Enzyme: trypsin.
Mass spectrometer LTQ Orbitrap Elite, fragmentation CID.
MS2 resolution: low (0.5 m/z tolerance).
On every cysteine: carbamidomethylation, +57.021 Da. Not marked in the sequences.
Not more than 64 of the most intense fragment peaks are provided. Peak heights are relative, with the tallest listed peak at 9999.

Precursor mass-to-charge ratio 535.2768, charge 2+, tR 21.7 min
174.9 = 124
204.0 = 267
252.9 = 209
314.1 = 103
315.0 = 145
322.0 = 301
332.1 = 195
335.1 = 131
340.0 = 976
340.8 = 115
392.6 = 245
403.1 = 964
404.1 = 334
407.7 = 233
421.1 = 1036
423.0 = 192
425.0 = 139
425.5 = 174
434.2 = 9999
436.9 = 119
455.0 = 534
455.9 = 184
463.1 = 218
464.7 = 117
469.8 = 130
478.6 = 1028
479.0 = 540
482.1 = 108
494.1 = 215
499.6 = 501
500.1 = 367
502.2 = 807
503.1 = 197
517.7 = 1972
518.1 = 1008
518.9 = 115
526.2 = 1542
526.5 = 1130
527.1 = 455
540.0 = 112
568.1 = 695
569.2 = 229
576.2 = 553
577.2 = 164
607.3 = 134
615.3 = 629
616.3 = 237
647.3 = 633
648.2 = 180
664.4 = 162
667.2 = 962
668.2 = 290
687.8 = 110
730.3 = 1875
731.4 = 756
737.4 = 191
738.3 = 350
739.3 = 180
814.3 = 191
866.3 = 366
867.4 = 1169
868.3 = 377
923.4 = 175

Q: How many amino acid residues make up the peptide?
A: The peptide is 10 residues long.

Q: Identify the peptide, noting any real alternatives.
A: AMHDLVAQGK
Match confidence: 99%
Other contenders: none

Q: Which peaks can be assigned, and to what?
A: {"204.0": "y(2)", "322.0": "b(3)-18", "340.0": "b(3)", "403.1": "y(4)", "404.1": "y(4) M+1", "434.2": "y(8)(2+)", "455.0": "b(4)", "455.9": "b(4) M+1", "499.6": "y(9)(2+)", "502.2": "y(5)", "503.1": "y(5) M+1", "526.2": "prec-18(2+)", "568.1": "b(5)", "569.2": "b(5) M+1", "615.3": "y(6)", "616.3": "y(6) M+1", "667.2": "b(6)", "668.2": "b(6) M+1", "730.3": "y(7)", "731.4": "y(7) M+1", "738.3": "b(7)", "739.3": "b(7) M+1", "866.3": "b(8)", "867.4": "y(8)", "868.3": "y(8) M+1"}

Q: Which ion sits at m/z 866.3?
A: Peak m/z 866.3 -> b(8): the first 8 residues (AMHDLVAQ), charge 1+.

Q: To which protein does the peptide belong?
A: Alcohol dehydrogenase (A4U53_03580, A0A179BNB9, Rhizobium leguminosarum), residues 136 to 145; it is shared, with other genes numbering 20.

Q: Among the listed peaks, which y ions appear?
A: y2, y4, y5, y6, y7, y8 and y9.

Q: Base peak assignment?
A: The peak at m/z 434.2 is y(8)(2+): the last 8 residues (HDLVAQGK), charge 2+.